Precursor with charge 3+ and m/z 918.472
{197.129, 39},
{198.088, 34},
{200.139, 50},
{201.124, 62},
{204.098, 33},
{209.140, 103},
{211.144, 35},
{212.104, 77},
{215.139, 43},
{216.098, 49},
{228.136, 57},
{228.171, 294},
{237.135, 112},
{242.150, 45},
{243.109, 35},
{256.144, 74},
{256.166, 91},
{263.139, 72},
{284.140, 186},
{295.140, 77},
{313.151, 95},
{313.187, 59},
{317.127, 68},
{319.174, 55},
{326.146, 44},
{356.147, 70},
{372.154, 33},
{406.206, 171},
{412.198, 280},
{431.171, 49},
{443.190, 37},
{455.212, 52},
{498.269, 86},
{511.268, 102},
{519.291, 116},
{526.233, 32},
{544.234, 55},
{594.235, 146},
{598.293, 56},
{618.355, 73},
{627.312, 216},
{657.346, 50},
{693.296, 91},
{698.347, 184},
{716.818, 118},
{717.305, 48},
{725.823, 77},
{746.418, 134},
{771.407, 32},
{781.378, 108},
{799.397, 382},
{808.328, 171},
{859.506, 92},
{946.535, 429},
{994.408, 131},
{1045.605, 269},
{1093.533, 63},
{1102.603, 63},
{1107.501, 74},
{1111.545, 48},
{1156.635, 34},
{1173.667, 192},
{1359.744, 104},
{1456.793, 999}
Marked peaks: y(3) at 319.174, y(4) at 406.206, y(5) at 519.291, y(6) at 618.355, y(7) at 746.418, y(8) at 859.506, y(9) at 946.535, y(10) at 1045.605, y(11) at 1173.667, y(12) at 1359.744, y(13) at 1456.793, b(2) at 256.166, b(3) at 313.187, b(5) at 498.269, b(6) at 627.312, b(7) at 698.347, b(8) at 799.397, b(11) at 1111.545, y(11)-NH3 at 1156.635, b(11)-H2O at 1093.533, a(2) at 228.171, a(8) at 771.407, int. NT-H2O at 198.088, int. QV-CO at 200.139, int. SL at 201.124, int. PN at 212.104, int. NT at 216.098, int. QV at 228.136, int. LQ at 242.150, int. GGQ at 243.109, int. WP-CO at 256.144, int. WP at 284.140, int. TPN-H2O at 295.140, int. TPN at 313.151, int. GGQE at 372.154, int. PWQ at 412.198, int. PWQV at 511.268
Possible peptides: {"[Carbamidomethyl]-VVGGQEATPNTWPWQVSLQVLSSGR": "75%"}
Observed mass: 2752.394 Da

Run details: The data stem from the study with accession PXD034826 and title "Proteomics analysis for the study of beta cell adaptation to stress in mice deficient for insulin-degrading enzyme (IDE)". The sample is from Mus musculus. Sample details: strain: NOD; material: pancreatic islets. Digestion of the proteins employed trypsin. Spectrometer: timsTOF. Where isotope peaks gave a fragment's charge, it was converted to its singly charged m/z.